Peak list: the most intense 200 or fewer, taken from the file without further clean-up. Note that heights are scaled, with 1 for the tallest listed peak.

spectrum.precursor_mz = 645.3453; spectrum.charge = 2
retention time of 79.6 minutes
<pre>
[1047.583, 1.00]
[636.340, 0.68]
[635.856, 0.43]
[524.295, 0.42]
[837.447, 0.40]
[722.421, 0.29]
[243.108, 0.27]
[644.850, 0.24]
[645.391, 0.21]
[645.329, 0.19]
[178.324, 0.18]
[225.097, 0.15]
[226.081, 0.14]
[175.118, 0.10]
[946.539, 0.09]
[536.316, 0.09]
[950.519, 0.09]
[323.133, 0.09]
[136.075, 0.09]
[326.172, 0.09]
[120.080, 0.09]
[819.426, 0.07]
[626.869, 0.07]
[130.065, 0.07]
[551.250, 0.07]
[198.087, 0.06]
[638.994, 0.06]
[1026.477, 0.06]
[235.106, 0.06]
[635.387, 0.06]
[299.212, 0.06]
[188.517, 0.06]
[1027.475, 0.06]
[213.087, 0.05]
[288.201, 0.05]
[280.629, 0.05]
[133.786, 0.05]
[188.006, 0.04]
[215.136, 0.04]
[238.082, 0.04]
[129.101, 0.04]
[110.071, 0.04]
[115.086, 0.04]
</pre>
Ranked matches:
1) QNPLDSVFTLR - 0.99
Modified residues: none | Theoretical neutral mass: 1288.6776 Da | Mass error: -1.2 ppm | Cleavages seen: 8 of 10 | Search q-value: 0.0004 | Observed mass: 1288.676 Da | Order not shown by the fragments: Q1-N2, F8-T9
Peak labels:
  175.118 y1
  288.201 y2
  536.316 y4
  635.387 y5
  722.421 y6
  837.447 y7
  950.519 y8
  1047.583 y9
  524.295 y9 2+
  243.108 b2
  819.426 y7-H2O
  225.097 b2-H2O
  226.081 b2-NH3
  323.133 b3-NH3
  551.250 b5-NH3
  636.340 precursor-H2O 2+
  326.172 internal PLD
  120.080 immonium F

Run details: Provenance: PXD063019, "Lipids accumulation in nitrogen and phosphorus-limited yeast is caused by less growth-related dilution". Species listed for the study: Yarrowia lipolytica and Rhodotorula toruloides. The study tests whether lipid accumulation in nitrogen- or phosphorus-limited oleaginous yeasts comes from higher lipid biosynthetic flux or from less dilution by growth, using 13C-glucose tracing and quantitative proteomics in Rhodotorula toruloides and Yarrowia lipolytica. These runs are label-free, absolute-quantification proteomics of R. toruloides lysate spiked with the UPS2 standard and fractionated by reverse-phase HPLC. Sample conditions: strain: IFO0880; material: cells; method: label-free data-dependent acquisition, Orbitrap Fusion Lumos. The peptides result from digestion with trypsin. These are HCD spectra.